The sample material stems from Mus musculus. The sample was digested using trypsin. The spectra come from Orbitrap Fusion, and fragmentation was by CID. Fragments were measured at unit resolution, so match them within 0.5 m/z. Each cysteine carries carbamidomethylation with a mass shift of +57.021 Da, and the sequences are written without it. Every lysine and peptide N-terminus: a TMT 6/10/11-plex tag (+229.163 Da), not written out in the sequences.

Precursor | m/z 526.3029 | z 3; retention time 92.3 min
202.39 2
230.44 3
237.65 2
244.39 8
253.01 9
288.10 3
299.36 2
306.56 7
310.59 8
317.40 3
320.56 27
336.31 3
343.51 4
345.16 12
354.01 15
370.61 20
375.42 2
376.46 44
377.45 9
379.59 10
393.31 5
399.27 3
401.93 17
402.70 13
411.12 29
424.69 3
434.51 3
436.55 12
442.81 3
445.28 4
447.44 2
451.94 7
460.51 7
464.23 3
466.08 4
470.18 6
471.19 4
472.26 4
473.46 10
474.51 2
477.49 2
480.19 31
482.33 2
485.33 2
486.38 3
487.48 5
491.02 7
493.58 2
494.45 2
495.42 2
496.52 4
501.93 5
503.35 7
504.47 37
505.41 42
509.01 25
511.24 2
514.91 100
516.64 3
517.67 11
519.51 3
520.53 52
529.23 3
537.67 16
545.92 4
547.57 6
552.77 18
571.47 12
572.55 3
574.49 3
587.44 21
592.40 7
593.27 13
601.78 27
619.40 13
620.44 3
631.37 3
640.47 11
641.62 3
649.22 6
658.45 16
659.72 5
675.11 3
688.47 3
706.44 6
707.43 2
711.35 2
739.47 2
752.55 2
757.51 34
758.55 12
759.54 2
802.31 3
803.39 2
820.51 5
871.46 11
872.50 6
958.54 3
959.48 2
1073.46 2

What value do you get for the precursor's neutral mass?
1575.887 Da, obtained as 3 × (m/z − 1.00728).

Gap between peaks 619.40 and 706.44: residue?
The step is 87.04; serine (S) has residue mass 87.03 and matches it.

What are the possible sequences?
LEVSVNSDQK - secure

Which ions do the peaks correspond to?
253.01  y2²⁺
354.01  y4²⁺
376.46  y1
377.45  y1+i
379.59  b5²⁺
401.93  y5-H2O²⁺
411.12  y5²⁺
436.55  b6²⁺
480.19  b7²⁺
486.38  y2-H2O
504.47  y2
520.53  precursor-H2O³⁺
537.67  b8²⁺
571.47  b3
572.55  b3+i
601.78  b9²⁺
619.40  y3
620.44  y3+i
640.47  b4-H2O
641.62  b4-H2O+i
658.45  b4
688.47  y4-H2O
706.44  y4
707.43  y4+i
739.47  b5-H2O
757.51  b5
758.55  b5+i
820.51  y5
871.46  b6
872.50  b6+i
958.54  b7
959.48  b7+i